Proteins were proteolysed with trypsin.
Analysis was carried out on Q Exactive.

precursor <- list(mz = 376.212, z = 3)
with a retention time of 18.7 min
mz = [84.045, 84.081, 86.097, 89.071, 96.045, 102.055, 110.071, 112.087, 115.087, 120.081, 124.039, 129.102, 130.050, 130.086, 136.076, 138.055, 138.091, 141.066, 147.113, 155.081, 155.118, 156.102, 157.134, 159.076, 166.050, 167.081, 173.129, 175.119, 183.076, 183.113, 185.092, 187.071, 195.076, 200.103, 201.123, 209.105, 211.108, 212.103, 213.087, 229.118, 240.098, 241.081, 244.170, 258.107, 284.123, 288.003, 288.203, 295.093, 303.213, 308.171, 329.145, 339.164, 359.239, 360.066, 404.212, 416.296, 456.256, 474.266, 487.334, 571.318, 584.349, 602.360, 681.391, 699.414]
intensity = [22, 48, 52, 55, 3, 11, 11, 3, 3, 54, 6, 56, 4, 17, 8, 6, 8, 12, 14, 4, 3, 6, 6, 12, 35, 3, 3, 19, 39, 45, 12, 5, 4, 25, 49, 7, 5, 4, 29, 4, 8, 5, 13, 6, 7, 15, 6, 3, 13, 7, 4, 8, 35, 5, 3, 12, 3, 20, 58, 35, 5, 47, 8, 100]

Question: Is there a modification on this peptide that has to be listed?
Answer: Nope.

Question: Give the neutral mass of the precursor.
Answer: A neutral mass of 1125.614 Da follows from (m/z − 1.00728) × 3.

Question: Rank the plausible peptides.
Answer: AQEVPDAIRK, 0.99

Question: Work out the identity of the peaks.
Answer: 699.414 = y6; 487.334 = y4; 129.102 = y1-H2O; 86.097 = Imm-L/I; 84.081 = Imm-K-NH3; 602.360 = y5; 183.076 = b2-NH3; 200.103 = b2; 84.045 = Imm-E-H2O; 130.086 = y1-NH3; 147.113 = y1; 303.213 = y2; 244.170 = y4(2+); 416.296 = y3; 102.055 = Imm-E; 284.123 = int. PDA; 584.349 = y5-H2O; 329.145 = b3; 112.087 = Imm-R-NH3; 456.256 = int. DAIR

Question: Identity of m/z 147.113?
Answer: m/z 147.113 represents y1, namely the last residue (K), charge 1+.

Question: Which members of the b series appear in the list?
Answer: b2 and b3.

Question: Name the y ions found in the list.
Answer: y1, y2, y3, y4, y5 and y6.

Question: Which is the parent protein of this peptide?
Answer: Small ribosomal subunit protein uS5 (rpsE, A0A0B6AGQ3), residues 53 to 62.